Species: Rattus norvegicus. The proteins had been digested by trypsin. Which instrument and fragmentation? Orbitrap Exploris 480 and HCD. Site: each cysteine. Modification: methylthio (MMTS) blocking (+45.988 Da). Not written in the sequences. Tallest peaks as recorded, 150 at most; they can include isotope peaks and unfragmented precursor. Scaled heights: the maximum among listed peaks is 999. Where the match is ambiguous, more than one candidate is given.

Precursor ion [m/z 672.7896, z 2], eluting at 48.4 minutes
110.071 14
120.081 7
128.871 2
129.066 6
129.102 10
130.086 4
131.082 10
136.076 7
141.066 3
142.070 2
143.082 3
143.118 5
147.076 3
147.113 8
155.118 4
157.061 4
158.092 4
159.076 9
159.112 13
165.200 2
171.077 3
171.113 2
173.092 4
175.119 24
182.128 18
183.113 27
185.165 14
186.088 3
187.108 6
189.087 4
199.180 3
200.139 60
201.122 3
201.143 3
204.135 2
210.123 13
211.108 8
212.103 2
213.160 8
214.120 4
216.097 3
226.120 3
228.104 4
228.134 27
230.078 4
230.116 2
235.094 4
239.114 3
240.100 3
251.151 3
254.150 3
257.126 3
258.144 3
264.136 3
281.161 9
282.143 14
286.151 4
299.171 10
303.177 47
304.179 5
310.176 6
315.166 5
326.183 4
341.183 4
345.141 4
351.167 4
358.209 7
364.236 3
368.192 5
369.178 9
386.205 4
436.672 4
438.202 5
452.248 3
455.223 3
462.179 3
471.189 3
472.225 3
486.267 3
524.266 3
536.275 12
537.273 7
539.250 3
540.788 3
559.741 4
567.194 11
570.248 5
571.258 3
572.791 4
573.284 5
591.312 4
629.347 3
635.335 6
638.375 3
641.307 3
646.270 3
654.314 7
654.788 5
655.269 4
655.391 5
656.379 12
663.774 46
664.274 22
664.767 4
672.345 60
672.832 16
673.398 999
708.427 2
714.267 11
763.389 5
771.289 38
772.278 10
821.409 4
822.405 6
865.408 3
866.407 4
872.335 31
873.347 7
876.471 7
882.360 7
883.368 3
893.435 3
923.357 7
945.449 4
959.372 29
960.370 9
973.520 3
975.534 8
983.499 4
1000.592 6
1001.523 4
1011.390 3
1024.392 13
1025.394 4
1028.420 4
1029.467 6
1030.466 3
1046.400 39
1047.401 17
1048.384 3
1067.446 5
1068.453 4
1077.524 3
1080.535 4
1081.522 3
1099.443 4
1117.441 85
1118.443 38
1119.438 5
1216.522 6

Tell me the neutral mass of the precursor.
In daltons, 1343.565, from (m/z − 1.00728) × 2.

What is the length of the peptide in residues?
The peptide is 12 residues long.

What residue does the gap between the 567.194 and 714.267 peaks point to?
Delta = 147.073; match: phenylalanine (F) (residue mass 147.068).

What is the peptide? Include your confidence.
QVASSTGFCDQR
Estimated confidence: almost certain
Runners-up: n/a

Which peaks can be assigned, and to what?
y10	1117.441
a2	200.139
y2	303.177
parent-18^2	663.774
y9	1046.400
y10+i	1118.443
y6	771.289
y7	872.335
y8	959.372
b2	228.134
y1	175.119
parent-18^2+i	664.274
y9+i	1047.401
b3-17	282.143
b10-18	1024.392
b2-18	210.123
y4	567.194
y5	714.267
b3	299.171
int(AS-28)	131.082
b3-18	281.161
b4-17	369.178
int(AS)	159.076
y8+i	960.370
b2-17	211.108
Imm-F	120.081
a4	358.209
y10+2i	1119.438
y2+i	304.179
int(VA-28)	143.118
b4-18	368.192
y1-17	158.092
y7^2	436.672
b4	386.205
int(ST)	189.087
y2-17	286.151
b10-18+i	1025.394
int(AS-18)	141.066
a2+i	201.143
int(ST-18)	171.077
b5-18	455.223
int(VAS)	258.144
int(VA)	171.113

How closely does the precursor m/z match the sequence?
By calculation the m/z is 672.7872, which means an error of +3.6 ppm.

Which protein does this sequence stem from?
Dystrophin (Dmd, P11530), residues 3213 to 3224 (other genes whose proteins hold it: 1).